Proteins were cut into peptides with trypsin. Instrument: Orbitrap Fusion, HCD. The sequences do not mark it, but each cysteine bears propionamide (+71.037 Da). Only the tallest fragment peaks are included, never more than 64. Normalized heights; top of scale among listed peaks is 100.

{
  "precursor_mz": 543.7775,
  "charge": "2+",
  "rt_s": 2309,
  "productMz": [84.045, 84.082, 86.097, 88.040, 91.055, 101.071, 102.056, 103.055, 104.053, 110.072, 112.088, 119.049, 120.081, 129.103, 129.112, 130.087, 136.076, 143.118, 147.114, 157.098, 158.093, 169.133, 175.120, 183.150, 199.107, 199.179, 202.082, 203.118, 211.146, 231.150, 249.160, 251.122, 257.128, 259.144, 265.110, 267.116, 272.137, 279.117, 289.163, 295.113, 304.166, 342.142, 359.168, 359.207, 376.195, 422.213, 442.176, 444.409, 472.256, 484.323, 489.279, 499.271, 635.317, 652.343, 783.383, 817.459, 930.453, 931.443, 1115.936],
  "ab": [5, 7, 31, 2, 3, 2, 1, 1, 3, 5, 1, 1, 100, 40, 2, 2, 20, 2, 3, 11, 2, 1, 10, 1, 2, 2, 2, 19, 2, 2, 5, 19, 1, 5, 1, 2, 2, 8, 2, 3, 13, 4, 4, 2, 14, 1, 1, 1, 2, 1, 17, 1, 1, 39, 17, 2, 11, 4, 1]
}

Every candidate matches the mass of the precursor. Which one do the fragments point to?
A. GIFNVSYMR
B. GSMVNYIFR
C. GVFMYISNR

Candidate C. How many b and y ions match? 1 for A, 1 for B and 9 for C.

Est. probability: 0.99
Fragment annotation: Imm-L/I = 86.10, Imm-M = 104.05, Imm-R-NH3 = 112.09, Imm-F = 120.08, a2 = 129.10, Imm-R = 129.11, Imm-Y = 136.08, b2 = 157.10, y1-NH3 = 158.09, y1 = 175.12, internal SN = 202.08, internal FM-CO = 251.12, internal MY-CO = 267.12, y2-NH3 = 272.14, internal FM = 279.12, y2 = 289.16, internal MY = 295.11, b3 = 304.17, y3-NH3 = 359.17, y3 = 376.20, y4-NH3 = 472.26, y4 = 489.28, y5-NH3 = 635.32, y5 = 652.34, y6 = 783.38, y7 = 930.45